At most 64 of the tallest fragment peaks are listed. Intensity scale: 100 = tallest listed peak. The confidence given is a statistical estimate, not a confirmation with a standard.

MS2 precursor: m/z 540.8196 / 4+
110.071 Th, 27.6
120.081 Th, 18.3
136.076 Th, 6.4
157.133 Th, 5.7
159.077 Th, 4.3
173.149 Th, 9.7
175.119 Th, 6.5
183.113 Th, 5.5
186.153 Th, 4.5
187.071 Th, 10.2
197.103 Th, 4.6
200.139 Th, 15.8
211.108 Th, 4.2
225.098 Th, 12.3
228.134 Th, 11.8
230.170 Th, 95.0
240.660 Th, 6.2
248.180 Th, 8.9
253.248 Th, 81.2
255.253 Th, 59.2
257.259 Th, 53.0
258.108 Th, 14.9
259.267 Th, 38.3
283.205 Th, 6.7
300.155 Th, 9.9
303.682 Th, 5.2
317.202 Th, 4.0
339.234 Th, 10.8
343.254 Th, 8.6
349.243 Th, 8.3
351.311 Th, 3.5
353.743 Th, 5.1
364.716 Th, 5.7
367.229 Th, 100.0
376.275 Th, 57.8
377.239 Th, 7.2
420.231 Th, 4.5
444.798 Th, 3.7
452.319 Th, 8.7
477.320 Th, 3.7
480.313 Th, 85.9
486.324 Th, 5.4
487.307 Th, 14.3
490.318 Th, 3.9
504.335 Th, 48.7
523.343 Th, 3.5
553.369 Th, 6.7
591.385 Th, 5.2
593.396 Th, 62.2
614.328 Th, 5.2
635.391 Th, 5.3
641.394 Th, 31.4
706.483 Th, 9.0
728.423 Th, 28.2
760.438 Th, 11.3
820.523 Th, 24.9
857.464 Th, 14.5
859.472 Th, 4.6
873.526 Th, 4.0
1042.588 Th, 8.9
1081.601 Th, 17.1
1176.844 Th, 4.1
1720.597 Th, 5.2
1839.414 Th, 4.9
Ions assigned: 376.275 -> y1, 504.335 -> y2, 641.394 -> y3, 728.423 -> y4, 364.716 -> y4²⁺, 857.464 -> y5, 614.328 -> y9²⁺, 367.229 -> b1, 480.313 -> b2, 240.660 -> b2²⁺, 593.396 -> b3, 706.483 -> b4, 353.743 -> b4²⁺, 820.523 -> b5, 760.438 -> b12²⁺, 486.324 -> y2-H2O, 487.307 -> y2-NH3, 420.231 -> y5-H2O²⁺, 339.234 -> a1, 452.319 -> a2, 159.077 -> internal AD-CO, 187.071 -> internal AD, 197.103 -> internal SH-CO, 200.139 -> internal LN-CO, 225.098 -> internal SH, 228.134 -> internal LN, 258.108 -> internal ADA, 300.155 -> internal IAD, 110.071 -> imm H, 230.170 -> intact tag
Potential peptides:
- (tmt)-HILLNIADALESHQK(tmt) (99%)
PTMs: a TMT 6/10/11-plex tag on the N-terminus and a TMT 6/10/11-plex tag on K15
Molecular formula: C91[13C]8H164N24[15N]2O27
Mass error: +1.1 ppm
Intensity explained: 64%
Precursor neutral mass: 2159.249 Da

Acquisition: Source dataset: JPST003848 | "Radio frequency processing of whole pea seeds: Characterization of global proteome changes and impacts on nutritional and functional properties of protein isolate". The sample originates from Lathyrus oleraceus subsp. oleraceus. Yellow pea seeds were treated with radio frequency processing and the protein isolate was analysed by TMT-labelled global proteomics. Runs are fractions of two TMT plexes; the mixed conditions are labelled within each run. Protease used: trypsin. Acquisition instrument: Q Exactive.